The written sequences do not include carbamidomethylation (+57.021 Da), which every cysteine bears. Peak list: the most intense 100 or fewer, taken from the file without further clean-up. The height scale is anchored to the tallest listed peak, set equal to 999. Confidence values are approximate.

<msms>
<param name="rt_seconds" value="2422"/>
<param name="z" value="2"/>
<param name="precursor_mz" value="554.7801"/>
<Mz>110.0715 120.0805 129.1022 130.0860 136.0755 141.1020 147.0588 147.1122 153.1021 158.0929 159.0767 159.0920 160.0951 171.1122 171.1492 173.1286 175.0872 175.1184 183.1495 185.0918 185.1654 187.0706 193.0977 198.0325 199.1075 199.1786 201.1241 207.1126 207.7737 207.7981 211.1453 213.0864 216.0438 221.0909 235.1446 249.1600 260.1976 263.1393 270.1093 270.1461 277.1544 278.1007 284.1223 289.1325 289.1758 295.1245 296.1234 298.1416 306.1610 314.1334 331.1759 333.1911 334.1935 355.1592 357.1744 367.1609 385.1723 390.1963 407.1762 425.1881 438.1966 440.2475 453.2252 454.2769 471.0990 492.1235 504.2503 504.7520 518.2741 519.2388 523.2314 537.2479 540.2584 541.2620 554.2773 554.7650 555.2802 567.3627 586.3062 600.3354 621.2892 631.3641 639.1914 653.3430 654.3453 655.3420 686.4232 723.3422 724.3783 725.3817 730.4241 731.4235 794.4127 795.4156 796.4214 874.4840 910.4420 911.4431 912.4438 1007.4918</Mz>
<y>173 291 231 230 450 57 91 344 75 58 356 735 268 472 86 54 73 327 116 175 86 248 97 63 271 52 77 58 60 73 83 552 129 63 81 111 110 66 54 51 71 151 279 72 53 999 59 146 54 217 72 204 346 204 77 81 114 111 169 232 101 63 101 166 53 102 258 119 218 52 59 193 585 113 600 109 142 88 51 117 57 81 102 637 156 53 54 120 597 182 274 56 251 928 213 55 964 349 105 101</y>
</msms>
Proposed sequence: TPDAALSFMR (99%)
Molecular formula: C48H77N13O15S
Calculated monoisotopic mass: 1107.5383 Da
Precursor error: +6.6 ppm
Explained intensity: 42%
Backbone bonds with an ion: 9 of 9
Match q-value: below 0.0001
Measured neutral mass: 1107.546 Da
Order taken from the database: none
Matched peaks: immonium F (120.0805), y1-NH3 (158.0929), a2 (171.1122), y1 (175.1184), b2 (199.1075), int PDA (284.1223), y2-NH3 (289.1325), b3-H2O (296.1234), y2 (306.1610), b3 (314.1334), int PDAA (355.1592), a4 (357.1744), b4-H2O (367.1609), b4 (385.1723), b5-H2O (438.1966), y3 (453.2252), y9^2 (504.2503), y9^2 13C (504.7520), y4-NH3 (523.2314), y4 (540.2584), y4 13C (541.2620), y5 (653.3430), y5 13C (654.3453), y6 (724.3783), y6 13C (725.3817), y7 (795.4156), y7 13C (796.4214), y8 (910.4420), y8 13C (911.4431), y8 13C2 (912.4438), y9 (1007.4918)

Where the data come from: Digestion protease: trypsin. Precursors were fragmented using HCD; instrument: Q Exactive.